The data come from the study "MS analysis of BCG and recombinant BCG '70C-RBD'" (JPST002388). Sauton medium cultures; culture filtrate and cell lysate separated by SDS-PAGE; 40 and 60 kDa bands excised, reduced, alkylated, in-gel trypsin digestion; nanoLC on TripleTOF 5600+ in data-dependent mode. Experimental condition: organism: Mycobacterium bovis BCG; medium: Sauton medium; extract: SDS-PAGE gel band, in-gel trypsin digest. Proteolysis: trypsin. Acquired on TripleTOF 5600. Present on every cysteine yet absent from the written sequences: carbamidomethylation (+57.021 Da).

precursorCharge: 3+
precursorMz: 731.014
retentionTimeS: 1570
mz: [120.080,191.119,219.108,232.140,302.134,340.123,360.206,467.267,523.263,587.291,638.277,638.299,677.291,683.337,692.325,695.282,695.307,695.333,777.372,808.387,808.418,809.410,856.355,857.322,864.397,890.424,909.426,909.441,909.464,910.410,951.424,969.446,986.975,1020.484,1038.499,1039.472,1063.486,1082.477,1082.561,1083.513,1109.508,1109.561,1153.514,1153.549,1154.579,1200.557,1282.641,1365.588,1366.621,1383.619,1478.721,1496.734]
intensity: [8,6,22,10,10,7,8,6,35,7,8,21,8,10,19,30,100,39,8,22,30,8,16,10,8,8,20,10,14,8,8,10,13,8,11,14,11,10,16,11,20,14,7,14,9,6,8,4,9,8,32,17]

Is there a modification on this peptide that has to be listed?
Modifications to report: none.

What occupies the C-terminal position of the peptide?
Arginine (R)

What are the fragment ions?
* 232.140 = y2 +GR
* 360.206 = y3 +Q
* 523.263 = y4 +Y
* 638.299 = y5 +D
* 695.307 = y6 +G
* 808.387 = y7 +I
* 909.441 = y8 +T
* 1038.499 = y9 +E
* 1109.508 = y10 +A
* 986.975 = y19 2+
* 856.355 = b9
* 969.446 = b10 +L
* 1153.549 = b12 +IA
* 1383.619 = b14 +ET
* 1496.734 = b15 +I
* 677.291 = y6-H2O
* 1020.484 = y9-H2O
* 951.424 = b10-H2O
* 1478.721 = b15-H2O
* 191.119 = a2
* 302.134 = AET internal
* 120.080 = imm. F

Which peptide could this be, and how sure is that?
  AFSSGGSFDLIAETIGDYQGR, near certain, 99%

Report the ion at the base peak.
The ion at m/z 695.307 is y6, corresponding to the last 6 residues (GDYQGR), charge 1+.

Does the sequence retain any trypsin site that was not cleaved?
Zero missed sites.

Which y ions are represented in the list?
y2, y3, y4, y5, y6, y7, y8, y9, y10 and y19.

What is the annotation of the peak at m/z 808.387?
The ion at m/z 808.387 is y7, corresponding to the last 7 residues (IGDYQGR), charge 1+.